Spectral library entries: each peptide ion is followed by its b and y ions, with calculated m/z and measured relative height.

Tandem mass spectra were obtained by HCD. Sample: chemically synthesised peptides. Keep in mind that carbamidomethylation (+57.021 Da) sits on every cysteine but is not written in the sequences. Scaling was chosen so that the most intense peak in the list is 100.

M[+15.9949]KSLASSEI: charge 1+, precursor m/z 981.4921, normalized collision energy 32
- (276.138,100.0) (b2)
- (363.170,91.0) (b3)
- (547.291,89.0) (b5)
- (476.254,53.0) (b4)
- (634.323,41.0) (b6)
- (850.398,32.0) (b8)
- (834.457,31.0) (y8)
- (506.246,30.0) (y5)
- (721.355,24.0) (b7)
- (435.209,22.0) (y4)

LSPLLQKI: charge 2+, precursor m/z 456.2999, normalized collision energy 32
- (356.242,100.0) (y6^2)
- (711.476,51.0) (y6)
- (501.340,41.0) (y4)
- (201.123,35.0) (b2)
- (260.197,34.0) (y2)
- (614.424,31.0) (y5)
- (132.102,17.0) (y1)
- (388.255,14.0) (y3)
- (298.176,8.0) (b3)
- (798.508,8.0) (y7)

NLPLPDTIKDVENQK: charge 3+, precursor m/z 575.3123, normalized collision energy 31
- (643.833,100.0) (y11^2)
- (748.901,43.0) (y13^2)
- (228.134,12.0) (b2)
- (1286.659,11.0) (y11)
- (700.375,9.0) (y12^2)
- (860.447,6.0) (y7)
- (537.793,5.0) (y9^2)
- (732.352,5.0) (y6)
- (147.113,4.0) (y1)
- (389.214,3.0) (y3)
- (617.325,3.0) (y5)
- (518.257,2.0) (y4)
- (595.307,2.0) (y10^2)
- (973.531,2.0) (y8)
- (1074.579,2.0) (y9)
- (275.171,1.0) (y2)
- (1189.606,1.0) (y10)

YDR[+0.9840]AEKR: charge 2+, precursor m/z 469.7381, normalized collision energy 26
- (503.294,100.0) (y4)
- (330.693,46.0) (y5^2)
- (388.206,42.0) (y6^2)
- (303.214,33.0) (y2)
- (279.098,28.0) (b2)
- (775.406,26.0) (y6)
- (175.119,12.0) (y1)
- (660.379,12.0) (y5)

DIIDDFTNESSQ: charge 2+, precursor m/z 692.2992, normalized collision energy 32
- (147.076,100.0) (y1)
- (229.118,59.0) (b2)
- (234.108,44.0) (y2)
- (342.202,13.0) (b3)
- (321.140,10.0) (y3)
- (572.256,10.0) (b5)
- (450.183,6.0) (y4)
- (457.229,5.0) (b4)
- (564.226,5.0) (y5)
- (719.325,5.0) (b6)
- (1063.458,5.0) (b9)

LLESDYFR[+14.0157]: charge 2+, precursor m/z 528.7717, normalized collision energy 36
- (830.368,100.0) (y6)
- (701.325,53.0) (y5)
- (499.266,45.0) (y3)
- (189.135,25.0) (y1)
- (943.452,25.0) (y7)
- (227.175,23.0) (b2)
- (336.203,10.0) (y2)
- (614.293,10.0) (y4)

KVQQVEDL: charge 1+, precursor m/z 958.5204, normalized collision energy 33
- (827.426,100.0) (b7)
- (583.356,94.0) (b5)
- (712.399,57.0) (b6)
- (484.288,36.0) (b4)
- (731.357,21.0) (y6)
- (228.171,17.0) (b2)
- (603.298,13.0) (y5)
- (247.129,12.0) (y2)
- (132.102,10.0) (y1)

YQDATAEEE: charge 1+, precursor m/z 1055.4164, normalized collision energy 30
- (407.156,100.0) (b3)
- (292.129,78.0) (b2)
- (478.193,30.0) (b4)
- (277.103,17.0) (y2)
- (579.241,17.0) (b5)
- (650.278,15.0) (b6)
- (779.321,15.0) (b7)
- (148.060,13.0) (y1)
- (477.183,10.0) (y4)

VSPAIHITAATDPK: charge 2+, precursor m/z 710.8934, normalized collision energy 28
- (244.166,100.0) (y2)
- (617.843,92.0) (y12^2)
- (1177.621,38.0) (b12)
- (953.505,29.0) (y9)
- (661.359,16.0) (y13^2)
- (703.362,15.0) (y7)
- (816.446,14.0) (y8)
- (718.425,11.0) (b7)
- (355.198,10.0) (b4)
- (605.341,10.0) (b6)
- (468.282,8.0) (b5)
- (477.256,7.0) (y9^2)
- (1066.589,6.0) (y10)
- (1234.679,6.0) (y12)
- (533.798,5.0) (y10^2)
- (187.108,4.0) (b2)
- (147.113,3.0) (y1)
- (602.314,3.0) (y6)
- (819.472,3.0) (b8)
- (890.509,3.0) (b9)
- (961.547,3.0) (b10)
- (1137.626,3.0) (y11)
- (531.277,2.0) (y5)
- (569.317,2.0) (y11^2)
- (1062.594,2.0) (b11)

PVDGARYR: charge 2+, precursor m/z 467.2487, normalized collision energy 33
- (311.675,100.0) (y5^2)
- (369.188,69.0) (y6^2)
- (175.119,19.0) (y1)
- (737.369,15.0) (y6)
- (418.722,12.0) (y7^2)
- (622.342,8.0) (y5)
- (197.128,7.0) (b2)
- (836.437,6.0) (y7)
- (338.182,4.0) (y2)
- (596.315,3.0) (b6)
- (494.283,2.0) (y3)
- (759.378,2.0) (b7)

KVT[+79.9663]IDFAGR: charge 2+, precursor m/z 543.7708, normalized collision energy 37
- (450.246,100.0) (y4)
- (565.273,75.3) (y5)
- (678.357,71.9) (y6)
- (228.171,49.4) (b2)
- (175.119,34.8) (y1)
- (303.178,11.2) (y3)
- (232.140,6.7) (y2)
- (637.296,2.2) (b5)
- (859.371,1.1) (y7)
- (958.439,1.1) (y8)

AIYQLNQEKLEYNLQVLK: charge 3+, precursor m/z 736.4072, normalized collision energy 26
- (1012.047,100.0) (y16^2)
- (866.486,55.0) (y14^2)
- (809.944,31.0) (y13^2)
- (930.515,31.0) (y15^2)
- (185.128,20.0) (b2)
- (877.514,17.0) (y7)
- (1006.557,10.0) (y8)
- (260.197,7.0) (y2)
- (714.451,7.0) (y6)
- (1119.641,7.0) (y9)
- (348.192,6.0) (b3)
- (147.113,5.0) (y1)
- (359.265,5.0) (y3)
- (476.250,5.0) (b4)
- (487.324,4.0) (y4)
- (589.334,4.0) (b5)
- (600.408,4.0) (y5)
- (752.922,4.0) (y12^2)
- (624.372,3.0) (y10^2)
- (688.893,3.0) (y11^2)
- (439.261,2.0) (y7^2)
- (960.479,2.0) (b8)
- (1068.589,2.0) (y17^2)
- (1247.736,2.0) (y10)
- (665.854,1.0) (b11^2)
- (703.377,1.0) (b6)
- (831.436,1.0) (b7)
- (1088.573,1.0) (b9)
- (1330.700,1.0) (b11)
- (1376.778,1.0) (y11)

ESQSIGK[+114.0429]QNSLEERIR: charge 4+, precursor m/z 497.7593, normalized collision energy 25
- (481.927,100.0) (y11^3)
- (508.778,64.0) (y8^2)
- (572.807,64.0) (y9^2)
- (548.632,37.0) (y13^3)
- (462.920,30.0) (y10^3)
- (722.387,30.0) (y11^2)
- (519.622,29.0) (y12^3)
- (287.177,26.0) (y4^2)
- (451.756,20.0) (y7^2)
- (217.082,10.0) (b2)
- (408.240,8.0) (y6^2)
- (620.329,7.0) (y15^3)
- (693.876,7.0) (y10^2)
- (822.445,6.0) (y13^2)
- (591.318,5.0) (y14^3)
- (175.119,4.0) (y1)